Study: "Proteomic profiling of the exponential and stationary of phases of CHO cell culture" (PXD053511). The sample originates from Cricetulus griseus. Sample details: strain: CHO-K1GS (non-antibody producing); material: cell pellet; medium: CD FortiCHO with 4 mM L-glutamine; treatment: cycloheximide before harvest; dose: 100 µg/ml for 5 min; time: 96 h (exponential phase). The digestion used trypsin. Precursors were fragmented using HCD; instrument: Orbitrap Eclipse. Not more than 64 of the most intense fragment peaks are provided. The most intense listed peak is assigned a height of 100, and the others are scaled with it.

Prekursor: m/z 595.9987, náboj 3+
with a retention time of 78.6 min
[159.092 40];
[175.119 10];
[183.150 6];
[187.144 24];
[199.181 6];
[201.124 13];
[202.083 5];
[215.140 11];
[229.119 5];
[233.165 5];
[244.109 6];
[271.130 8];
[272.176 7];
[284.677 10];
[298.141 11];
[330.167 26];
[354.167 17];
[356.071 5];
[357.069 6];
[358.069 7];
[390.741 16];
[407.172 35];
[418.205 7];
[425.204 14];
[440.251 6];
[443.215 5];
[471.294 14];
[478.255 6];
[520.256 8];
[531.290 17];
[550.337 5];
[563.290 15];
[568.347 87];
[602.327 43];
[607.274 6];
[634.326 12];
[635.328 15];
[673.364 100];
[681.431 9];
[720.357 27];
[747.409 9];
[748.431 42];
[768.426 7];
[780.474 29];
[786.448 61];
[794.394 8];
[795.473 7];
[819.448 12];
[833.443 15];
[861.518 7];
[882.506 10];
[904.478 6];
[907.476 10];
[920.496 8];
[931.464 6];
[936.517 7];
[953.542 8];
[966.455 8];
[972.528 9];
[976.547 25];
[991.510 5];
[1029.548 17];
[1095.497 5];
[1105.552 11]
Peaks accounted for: 471.29 y4 | 568.35 y5 +P | 284.68 y5++ | 681.43 y6 +L | 795.47 y7 +N | 882.51 y8 +S | 953.54 y9 +A | 607.27 b5 | 720.36 b6 +L | 833.44 b7 +I | 904.48 b8 +A | 991.51 b9 +S | 1105.55 b10 +N | 936.52 y9-NH3
Call: SKFDELIASNLPPNLK
Probability: 99%
Error: +3.9 ppm | Matched intensity: 22% | Taxon: Cricetulus griseus | Precursor neutral mass: 1784.974 Da
Probable co-eluting peptide: YGWLAALQDR, 2+, precursor 596.81. Ions: 175.12 y1 | 407.17 b3 | 418.21 y3 | 520.26 b4 | 531.29 y4 | 602.33 y5 | 673.36 y6 | 786.45 y7 | 972.53 y8 | 1029.55 y9